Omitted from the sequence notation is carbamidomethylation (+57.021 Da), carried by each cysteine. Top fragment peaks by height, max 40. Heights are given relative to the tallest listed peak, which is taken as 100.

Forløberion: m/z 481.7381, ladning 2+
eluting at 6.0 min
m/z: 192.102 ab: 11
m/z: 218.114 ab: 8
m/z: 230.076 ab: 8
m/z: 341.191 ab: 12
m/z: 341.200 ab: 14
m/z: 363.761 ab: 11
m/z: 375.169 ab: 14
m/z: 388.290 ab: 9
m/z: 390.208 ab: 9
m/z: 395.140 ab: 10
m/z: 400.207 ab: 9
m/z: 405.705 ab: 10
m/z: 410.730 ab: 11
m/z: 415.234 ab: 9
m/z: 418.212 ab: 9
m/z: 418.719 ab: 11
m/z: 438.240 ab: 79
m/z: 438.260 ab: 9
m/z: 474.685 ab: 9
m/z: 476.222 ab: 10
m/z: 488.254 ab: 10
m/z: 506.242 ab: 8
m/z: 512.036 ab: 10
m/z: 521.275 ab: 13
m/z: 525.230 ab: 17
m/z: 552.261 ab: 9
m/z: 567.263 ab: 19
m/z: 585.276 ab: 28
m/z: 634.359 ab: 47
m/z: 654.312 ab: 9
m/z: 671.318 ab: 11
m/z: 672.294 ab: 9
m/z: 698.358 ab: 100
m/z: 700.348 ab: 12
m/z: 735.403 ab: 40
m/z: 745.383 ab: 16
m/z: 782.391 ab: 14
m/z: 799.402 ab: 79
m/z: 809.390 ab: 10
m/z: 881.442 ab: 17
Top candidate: YTLM(ox)PHGK
Confidence in the match: 0.99
PTMs: oxidation on M4 | Precursor error: -7.8 ppm | Matched intensity: 58% | Cleavages seen: 5 of 7
Fragment matches:
m/z: 192.102 ab: 11 ann: unassigned
m/z: 218.114 ab: 8 ann: unassigned
m/z: 230.076 ab: 8 ann: unassigned
m/z: 341.191 ab: 12 ann: y3
m/z: 341.200 ab: 14 ann: unassigned
m/z: 363.761 ab: 11 ann: unassigned
m/z: 375.169 ab: 14 ann: unassigned
m/z: 388.290 ab: 9 ann: unassigned
m/z: 390.208 ab: 9 ann: unassigned
m/z: 395.140 ab: 10 ann: unassigned
m/z: 400.207 ab: 9 ann: y7++
m/z: 405.705 ab: 10 ann: unassigned
m/z: 410.730 ab: 11 ann: unassigned
m/z: 415.234 ab: 9 ann: unassigned
m/z: 418.212 ab: 9 ann: unassigned
m/z: 418.719 ab: 11 ann: unassigned
m/z: 438.240 ab: 79 ann: y4
m/z: 438.260 ab: 9 ann: unassigned
m/z: 474.685 ab: 9 ann: unassigned
m/z: 476.222 ab: 10 ann: unassigned
m/z: 488.254 ab: 10 ann: unassigned
m/z: 506.242 ab: 8 ann: unassigned
m/z: 512.036 ab: 10 ann: unassigned
m/z: 521.275 ab: 13 ann: y5-CH4SO
m/z: 525.230 ab: 17 ann: b4
m/z: 552.261 ab: 9 ann: unassigned
m/z: 567.263 ab: 19 ann: unassigned
m/z: 585.276 ab: 28 ann: y5
m/z: 634.359 ab: 47 ann: y6-CH4SO
m/z: 654.312 ab: 9 ann: unassigned
m/z: 671.318 ab: 11 ann: unassigned
m/z: 672.294 ab: 9 ann: unassigned
m/z: 698.358 ab: 100 ann: y6
m/z: 700.348 ab: 12 ann: unassigned
m/z: 735.403 ab: 40 ann: y7-CH4SO
m/z: 745.383 ab: 16 ann: unassigned
m/z: 782.391 ab: 14 ann: y7-NH3
m/z: 799.402 ab: 79 ann: y7
m/z: 809.390 ab: 10 ann: unassigned
m/z: 881.442 ab: 17 ann: unassigned

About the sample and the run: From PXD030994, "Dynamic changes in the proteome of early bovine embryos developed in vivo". Organism(s): Bos taurus. Sample details: strain: Holstein (donor dams); material: pooled embryos; setting: developed in vivo; time: blastocyst. The proteins underwent trypsin digestion. Mass spectrometer: timsTOF Pro.